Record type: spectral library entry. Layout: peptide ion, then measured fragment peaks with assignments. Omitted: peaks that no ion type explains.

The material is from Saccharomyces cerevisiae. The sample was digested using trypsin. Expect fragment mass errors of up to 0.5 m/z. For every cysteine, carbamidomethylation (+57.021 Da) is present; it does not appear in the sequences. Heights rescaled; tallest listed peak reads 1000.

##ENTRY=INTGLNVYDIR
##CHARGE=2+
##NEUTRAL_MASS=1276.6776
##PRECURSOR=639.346
No.          m/z          int          Ion
---------------------------------------------------
1            228.2        138          b2
2            288.2        344          y2
3            329.2        247          b3
4            368.2        143          b4-18
5            525.8        421          y9(2+)
6            566.3        371          y4
7            582.8        125          y10(2+)
8            596.3        135          b6-17
9            630.4        412          prec-18(2+)
10           665.4        245          y5
11           779.4        1000         y6
12           892.5        103          y7
13           949.6        438          y8
14           972.5        80           b9-18
15           1050.6       298          y9
How sure: 99%

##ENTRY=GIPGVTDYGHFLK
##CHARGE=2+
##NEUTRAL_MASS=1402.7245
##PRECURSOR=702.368
No.          m/z          int          Ion
---------------------------------------------------
1            406.3        22           b5-18
2            407.3        23           y3
3            568.8        22           y10(2+)
4            601.4        84           y5
5            608.3        103          y11-18(2+)
6            617.4        1000         y11(2+)
7            764.4        61           y6
8            980.5        71           y8
9            1136.6       20           y10
How sure: 99%

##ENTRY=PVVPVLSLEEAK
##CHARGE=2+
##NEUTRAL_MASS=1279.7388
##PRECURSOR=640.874
No.          m/z          int          Ion
---------------------------------------------------
1            197.2        101          b2
2            296.2        361          b3
3            393.3        40           b4
4            476.3        69           y4
5            492.4        59           b5
6            493.3        299          y9(2+)
7            542.9        212          y10(2+)
8            589.4        73           y5
9            605.4        29           b6
10           676.4        182          y6
11           677.4        82           y6 13C
12           789.5        283          y7
13           790.4        25           y7 13C
14           888.5        65           y8
15           968.6        29           y9-17
16           985.6        1000         y9
17           986.6        368          y9 13C
18           1066.7       27           y10-18
19           1084.7       108          y10
How sure: 99%